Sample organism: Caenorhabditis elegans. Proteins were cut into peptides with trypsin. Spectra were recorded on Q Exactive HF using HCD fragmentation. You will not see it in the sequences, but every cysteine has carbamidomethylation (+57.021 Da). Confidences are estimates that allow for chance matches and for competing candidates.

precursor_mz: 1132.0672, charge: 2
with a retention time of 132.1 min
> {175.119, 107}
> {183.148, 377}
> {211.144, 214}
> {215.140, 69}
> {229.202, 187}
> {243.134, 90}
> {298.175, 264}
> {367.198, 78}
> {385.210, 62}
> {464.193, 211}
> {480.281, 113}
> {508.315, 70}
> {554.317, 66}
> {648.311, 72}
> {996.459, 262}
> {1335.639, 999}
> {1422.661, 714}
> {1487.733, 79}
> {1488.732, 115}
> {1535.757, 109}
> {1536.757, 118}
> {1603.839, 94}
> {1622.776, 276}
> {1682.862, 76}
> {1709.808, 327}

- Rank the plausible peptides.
  ELTPISSLSPEISNFAICER [very high, 99%]

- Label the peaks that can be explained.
  - 175.119: y1
- 183.148: internal PI-CO
- 211.144: internal PI
- 215.140: a2
- 243.134: b2
- 298.175: internal PIS
- 385.210: internal PISS
- 464.193: y3
- 554.317: b5
- 648.311: y5
- 996.459: y8
- 1335.639: y11
- 1422.661: y12
- 1535.757: y13
- 1536.757: y13 isotope
- 1622.776: y14
- 1709.808: y15